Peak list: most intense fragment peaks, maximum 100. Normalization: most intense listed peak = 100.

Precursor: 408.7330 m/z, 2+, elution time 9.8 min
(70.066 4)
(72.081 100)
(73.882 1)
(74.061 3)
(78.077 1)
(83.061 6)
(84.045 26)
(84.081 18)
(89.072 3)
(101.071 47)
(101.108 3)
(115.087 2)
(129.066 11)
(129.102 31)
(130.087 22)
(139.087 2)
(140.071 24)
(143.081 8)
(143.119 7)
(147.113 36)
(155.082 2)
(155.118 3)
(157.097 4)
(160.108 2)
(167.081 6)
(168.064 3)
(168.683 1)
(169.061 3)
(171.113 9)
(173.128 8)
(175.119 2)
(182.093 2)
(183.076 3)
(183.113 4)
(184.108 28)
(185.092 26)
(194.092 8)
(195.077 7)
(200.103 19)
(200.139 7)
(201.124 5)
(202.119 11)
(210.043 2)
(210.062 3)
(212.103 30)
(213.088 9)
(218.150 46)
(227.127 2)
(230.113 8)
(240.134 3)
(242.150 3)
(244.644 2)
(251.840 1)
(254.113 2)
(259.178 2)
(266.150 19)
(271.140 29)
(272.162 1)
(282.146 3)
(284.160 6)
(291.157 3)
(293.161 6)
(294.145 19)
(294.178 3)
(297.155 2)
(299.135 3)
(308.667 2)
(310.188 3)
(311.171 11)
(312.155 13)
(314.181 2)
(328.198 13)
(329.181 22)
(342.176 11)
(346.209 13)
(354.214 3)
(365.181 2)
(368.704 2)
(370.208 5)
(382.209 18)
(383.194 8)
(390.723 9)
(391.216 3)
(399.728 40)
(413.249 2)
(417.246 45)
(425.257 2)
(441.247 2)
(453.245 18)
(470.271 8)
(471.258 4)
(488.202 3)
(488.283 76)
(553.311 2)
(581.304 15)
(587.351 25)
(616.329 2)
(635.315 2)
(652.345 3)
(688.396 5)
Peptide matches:
1. QTVAAQAK [0.99]
Elemental formula: C34H61N11O12
Precursor mass error: +1.6 ppm
Explained intensity: 74%
Bond coverage: 7 of 7
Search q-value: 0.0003
Species: Caenorhabditis elegans
Residues the ladder does not order: none
Marked peaks: 147.113 (y1), 218.150 (y2), 346.209 (y3), 417.246 (y4), 488.283 (y5), 244.644 (y5^2), 587.351 (y6), 294.178 (y6^2), 688.396 (y7), 230.113 (b2), 329.181 (b3), 471.258 (b5), 129.102 (y1-18), 130.087 (y1-17), 200.139 (y2-18), 201.124 (y2-17), 328.198 (y3-18), 212.103 (b2-18), 213.088 (b2-17), 311.171 (b3-18), 312.155 (b3-17), 382.209 (b4-18), 383.194 (b4-17), 453.245 (b5-18), 581.304 (b6-18), 652.345 (b7-18), 101.071 (a1), 202.119 (a2), 399.728 (prec-18^2), 115.087 (internal-AA-28), 143.081 (internal-AA), 143.119 (internal-VA-28), 171.113 (internal-VA), 200.103 (internal-AQ), 242.150 (internal-VAA), 271.140 (internal-AAQ), 272.162 (internal-TVA), 342.176 (internal-AAQA), 370.208 (internal-VAAQ), 72.081 (V immonium), 74.061 (T immonium), 84.045 (Q-17 immonium), 84.081 (K-17 immonium), 101.108 (K immonium)

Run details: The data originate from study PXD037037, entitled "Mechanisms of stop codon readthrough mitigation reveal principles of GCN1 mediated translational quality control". The study covers Caenorhabditis elegans and Homo sapiens. Digested with trypsin. Fragmentation by HCD; spectra measured on Q Exactive HF.